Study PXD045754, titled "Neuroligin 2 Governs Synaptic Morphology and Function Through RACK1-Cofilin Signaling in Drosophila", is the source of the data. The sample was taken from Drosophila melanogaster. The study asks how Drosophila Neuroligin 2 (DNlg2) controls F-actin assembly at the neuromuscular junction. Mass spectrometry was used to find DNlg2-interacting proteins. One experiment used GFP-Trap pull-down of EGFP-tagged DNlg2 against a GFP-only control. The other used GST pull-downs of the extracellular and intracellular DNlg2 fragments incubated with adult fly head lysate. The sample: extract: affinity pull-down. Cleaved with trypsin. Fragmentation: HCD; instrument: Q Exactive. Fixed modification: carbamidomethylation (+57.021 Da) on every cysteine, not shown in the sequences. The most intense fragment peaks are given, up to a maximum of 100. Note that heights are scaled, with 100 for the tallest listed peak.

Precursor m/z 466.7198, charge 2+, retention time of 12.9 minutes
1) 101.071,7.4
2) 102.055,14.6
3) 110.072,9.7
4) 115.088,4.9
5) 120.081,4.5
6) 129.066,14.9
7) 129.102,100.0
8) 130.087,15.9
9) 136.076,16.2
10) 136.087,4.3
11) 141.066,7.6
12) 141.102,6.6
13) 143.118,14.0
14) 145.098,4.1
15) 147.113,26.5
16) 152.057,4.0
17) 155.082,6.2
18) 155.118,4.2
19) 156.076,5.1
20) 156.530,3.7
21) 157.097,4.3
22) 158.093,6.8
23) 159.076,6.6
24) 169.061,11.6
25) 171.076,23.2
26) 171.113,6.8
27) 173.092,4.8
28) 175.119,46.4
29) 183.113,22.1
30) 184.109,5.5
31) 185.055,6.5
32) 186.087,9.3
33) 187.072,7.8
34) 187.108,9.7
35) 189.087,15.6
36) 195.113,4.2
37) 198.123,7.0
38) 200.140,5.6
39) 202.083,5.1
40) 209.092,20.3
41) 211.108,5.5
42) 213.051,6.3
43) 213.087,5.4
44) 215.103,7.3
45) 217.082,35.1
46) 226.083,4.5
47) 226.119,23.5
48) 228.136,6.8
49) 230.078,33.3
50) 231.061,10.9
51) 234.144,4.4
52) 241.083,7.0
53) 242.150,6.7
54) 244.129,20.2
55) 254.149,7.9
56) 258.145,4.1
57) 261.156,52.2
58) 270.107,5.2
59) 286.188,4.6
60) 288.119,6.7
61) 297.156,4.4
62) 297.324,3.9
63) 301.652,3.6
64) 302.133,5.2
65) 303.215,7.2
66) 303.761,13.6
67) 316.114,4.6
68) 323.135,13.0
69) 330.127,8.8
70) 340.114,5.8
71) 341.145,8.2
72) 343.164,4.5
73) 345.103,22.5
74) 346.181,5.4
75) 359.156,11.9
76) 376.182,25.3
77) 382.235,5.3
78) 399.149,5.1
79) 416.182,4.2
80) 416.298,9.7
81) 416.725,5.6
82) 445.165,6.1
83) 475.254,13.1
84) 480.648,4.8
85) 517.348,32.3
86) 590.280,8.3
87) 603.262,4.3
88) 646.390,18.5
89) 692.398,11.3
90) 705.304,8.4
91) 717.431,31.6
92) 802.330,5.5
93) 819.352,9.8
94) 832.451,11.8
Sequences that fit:
1. INDDVDNK, firm, 99%
PTMs: none
Formula: C37H61N11O17
Backbone bonds with an ion: 7 of 7
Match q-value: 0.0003
From protein: Vesicle-fusing ATPase 1 (comt, P46461)
Position in protein: 420-427
Organism: Drosophila melanogaster
Neutral mass: 931.425 Da
Residues whose order the peaks leave open: none
Explained peaks:
y1-H2O: 129.102
y1-NH3: 130.087
y1: 147.113
a2: 200.140
b2-NH3: 211.108
b2: 228.136
y2-NH3: 244.129
y2: 261.156
b3: 343.164
y3-NH3: 359.156
y3: 376.182
y4: 475.254
y5: 590.280
y6: 705.304
y7-NH3: 802.330
y7: 819.352
Apparently also in the isolation window: TDAETLKR, charge 2, m/z 467.25; its peaks: y1 175.119, b2 217.082, b3 288.119, y2 303.215, y3 416.298, y4 517.348, y5 646.390, y6 717.431, y7 832.451